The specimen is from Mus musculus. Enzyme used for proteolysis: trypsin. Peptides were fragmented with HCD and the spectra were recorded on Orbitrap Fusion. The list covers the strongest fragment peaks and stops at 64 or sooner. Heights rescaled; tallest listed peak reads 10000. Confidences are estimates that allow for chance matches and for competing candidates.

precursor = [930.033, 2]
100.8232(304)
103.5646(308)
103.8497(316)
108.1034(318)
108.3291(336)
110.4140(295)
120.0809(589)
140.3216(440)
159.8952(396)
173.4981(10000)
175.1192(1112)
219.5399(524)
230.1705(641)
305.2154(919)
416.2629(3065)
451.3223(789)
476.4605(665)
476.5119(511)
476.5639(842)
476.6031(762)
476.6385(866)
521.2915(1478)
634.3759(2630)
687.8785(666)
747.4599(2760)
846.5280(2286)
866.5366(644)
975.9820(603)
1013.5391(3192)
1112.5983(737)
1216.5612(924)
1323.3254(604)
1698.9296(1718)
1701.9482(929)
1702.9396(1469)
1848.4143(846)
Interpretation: [TMTpro]-SELLVPGSQLDLGAR (confidence 0.90)
Mods: a TMTpro tag on the N-terminus
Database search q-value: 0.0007
Protein: Processing of 1, ribonuclease P/MRP family, (S. cerevisiae) (Pop1, Q8K205)
Species: Mus musculus
Peak labels:
1013.54	y10
416.26	y4
747.46	b4
634.38	b3
846.53	b5
521.29	b2
175.12	y1
305.22	intact tag